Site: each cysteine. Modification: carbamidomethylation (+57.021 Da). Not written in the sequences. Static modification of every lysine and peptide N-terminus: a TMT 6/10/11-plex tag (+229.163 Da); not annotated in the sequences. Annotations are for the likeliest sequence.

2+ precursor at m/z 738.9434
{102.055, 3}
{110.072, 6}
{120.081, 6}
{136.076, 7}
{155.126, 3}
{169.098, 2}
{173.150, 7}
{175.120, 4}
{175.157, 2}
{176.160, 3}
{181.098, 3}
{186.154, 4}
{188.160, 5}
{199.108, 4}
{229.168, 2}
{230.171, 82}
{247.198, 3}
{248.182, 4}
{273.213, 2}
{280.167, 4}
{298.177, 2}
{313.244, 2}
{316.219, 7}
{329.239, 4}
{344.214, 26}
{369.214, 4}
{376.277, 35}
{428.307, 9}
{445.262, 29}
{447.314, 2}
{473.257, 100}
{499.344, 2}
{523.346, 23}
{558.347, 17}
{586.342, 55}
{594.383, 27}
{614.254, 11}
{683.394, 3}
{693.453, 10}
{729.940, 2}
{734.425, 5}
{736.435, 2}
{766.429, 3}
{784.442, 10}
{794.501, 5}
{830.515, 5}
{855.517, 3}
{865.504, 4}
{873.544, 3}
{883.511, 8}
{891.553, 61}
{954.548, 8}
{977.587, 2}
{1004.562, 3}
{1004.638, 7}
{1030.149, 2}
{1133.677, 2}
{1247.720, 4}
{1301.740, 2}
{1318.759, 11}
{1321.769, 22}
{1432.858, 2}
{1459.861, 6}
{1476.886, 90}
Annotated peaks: 473.257 [b2+] | 1476.886 [precursor+] | 230.171 [tag ion] | 891.553 [y6+] | 586.342 [b3+] | 376.277 [y1+] | 445.262 [a2+] | 594.383 [y3+] | 344.214 [b1+] | 523.346 [y2+] | 558.347 [a3+] | 693.453 [y4+] | 784.442 [b5+] | 954.548 [b7+] | 883.511 [b6+] | 1004.638 [y7+] | 316.219 [a1+] | 120.081 [immonium F] | 794.501 [y5+] | 369.214 [internal PTVA] | 280.167 [internal PTV-H2O] | 865.504 [b6-H2O+] | 199.108 [internal PT] | 855.517 [a6+] | 766.429 [b5-H2O+] | 683.394 [b4+] | 873.544 [y6-H2O+] | 102.055 [immonium E] | 181.098 [internal PT-H2O] | 298.177 [internal PTV] | 729.940 [precursor-H2O++] | 1133.677 [y8+]
Possible peptides:
1. NELPTVAFK | 0.99
PTMs: only the fixed ones
Intensity explained: 81%
Bond coverage: 8 of 8
Taxon: Homo sapiens
Observed mass: 1475.872 Da

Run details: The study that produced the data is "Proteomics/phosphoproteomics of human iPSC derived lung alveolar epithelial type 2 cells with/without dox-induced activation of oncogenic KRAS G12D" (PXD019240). Organism(s): Homo sapiens. The sample: strain: iPSC line with NKX2-1 GFP and SFTPC tdTomato reporters; material: iPSC-derived alveolar epithelial type 2 cells; genotype: doxycycline-inducible KRAS G12D in AAVS1; extract: whole proteome; tmt mix: doxycycline vs vehicle. Protein digestion was performed with trypsin. Data were collected on Q Exactive HF-X. Fragment peaks have been charge-reduced to 1+ wherever their charge could be determined.